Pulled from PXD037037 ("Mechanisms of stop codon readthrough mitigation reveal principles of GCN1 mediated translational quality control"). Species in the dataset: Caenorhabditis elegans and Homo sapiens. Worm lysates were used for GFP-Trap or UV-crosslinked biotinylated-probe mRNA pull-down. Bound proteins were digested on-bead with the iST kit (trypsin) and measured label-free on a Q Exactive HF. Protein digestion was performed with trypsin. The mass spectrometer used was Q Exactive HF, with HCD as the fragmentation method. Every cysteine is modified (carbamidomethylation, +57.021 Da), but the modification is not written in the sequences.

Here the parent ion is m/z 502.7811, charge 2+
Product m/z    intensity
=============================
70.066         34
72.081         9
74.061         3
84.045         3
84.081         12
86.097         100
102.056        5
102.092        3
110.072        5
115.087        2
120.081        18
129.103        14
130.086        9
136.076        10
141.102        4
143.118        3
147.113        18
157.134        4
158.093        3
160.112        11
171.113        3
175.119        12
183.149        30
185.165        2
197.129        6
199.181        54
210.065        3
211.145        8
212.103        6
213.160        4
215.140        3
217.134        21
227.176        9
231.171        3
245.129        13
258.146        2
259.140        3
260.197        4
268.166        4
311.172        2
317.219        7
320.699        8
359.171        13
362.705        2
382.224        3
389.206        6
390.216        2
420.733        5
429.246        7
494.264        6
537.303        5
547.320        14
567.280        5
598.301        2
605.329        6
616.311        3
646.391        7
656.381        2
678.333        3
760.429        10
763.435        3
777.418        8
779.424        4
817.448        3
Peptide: SDRVGVFPK [85%]; else something unlisted [15%]
Formula: C45H73N13O13 | Cleavages seen: 3 of 8 | From protein: CYtochrome P450 family (cyp-33c3, O16670) | Location: 475-483 | Taxon: Caenorhabditis elegans
Fragment ions:
147.113 → y1
547.320 → y5
646.391 → y6
359.171 → b3
129.103 → y1-H2O
130.086 → y1-NH3
494.264 → parent-NH3++
70.066 → imm P
72.081 → imm V
84.081 → imm K-NH3
120.081 → imm F